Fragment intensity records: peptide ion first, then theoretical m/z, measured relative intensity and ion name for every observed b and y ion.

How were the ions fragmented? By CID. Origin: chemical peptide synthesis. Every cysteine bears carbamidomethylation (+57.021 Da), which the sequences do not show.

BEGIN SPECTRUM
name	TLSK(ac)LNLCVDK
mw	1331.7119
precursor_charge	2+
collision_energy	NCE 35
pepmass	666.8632
559.797 (999) = y9 2+ / 1118.587 (539) = y9 / 748.366 (519) = y6 / 861.450 (509) = y7 / 634.323 (390) = y5 /
521.239 (310) = y4 / 1031.555 (130) = y8 / 585.361 (120) = b5 / 812.488 (110) = b7 / 1186.614 (100) = b10 /
262.140 (80) = y2 / 1071.587 (80) = b9 / 215.139 (60) = b2 / 361.208 (60) = y3 / 699.404 (50) = b6 /
972.518 (50) = b8 / 472.277 (40) = b4 / 516.281 (40) = y8 2+ / 593.810 (40) = b10 2+ / 616.339 (40) = y10 2+ /
302.171 (30) = b3 / 350.205 (10) = b6 2+ / 536.297 (10) = b9 2+
END SPECTRUM

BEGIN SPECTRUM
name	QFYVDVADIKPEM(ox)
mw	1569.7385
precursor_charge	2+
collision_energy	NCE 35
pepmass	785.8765
520.244 (999) = y4 / 819.392 (939) = y7 / 1033.487 (759) = y9 / 748.355 (589) = y6 / 1051.510 (480) = b9 /
633.328 (460) = y5 / 392.149 (390) = y3 / 918.460 (320) = y8 / 1132.555 (260) = y10 / 752.361 (240) = b6 /
1295.619 (230) = y11 / 439.198 (200) = b3 / 938.425 (200) = b8 / 1179.604 (200) = b10 / 823.398 (140) = b7 /
538.266 (110) = b4 / 653.293 (110) = b5 / 276.134 (60) = b2 / 648.313 (40) = y11 2+ / 721.847 (30) = y12 2+ /
1405.700 (30) = b12 / 295.096 (20) = y2 / 638.832 (20) = b11 2+ / 703.354 (20) = b12 2+ / 410.199 (10) = y7 2+ /
566.781 (10) = y10 2+ / 590.306 (10) = b10 2+
END SPECTRUM

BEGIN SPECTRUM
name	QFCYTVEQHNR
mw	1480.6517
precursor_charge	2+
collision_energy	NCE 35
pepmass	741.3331
677.304 (999) = y10 2+ / 683.322 (856) = y5 / 603.770 (742) = y9 2+ / 554.279 (514) = y4 / 782.390 (314) = y6 /
1206.532 (314) = y9 / 883.438 (257) = y7 / 1046.501 (228) = y8 / 426.221 (171) = y3 / 700.276 (143) = b5 /
289.162 (114) = y2 / 436.165 (114) = b3 / 523.754 (86) = y8 2+ / 654.277 (86) = b10 2+ / 276.134 (57) = b2 /
928.387 (57) = b7 / 599.228 (29) = b4 / 1193.504 (29) = b9
END SPECTRUM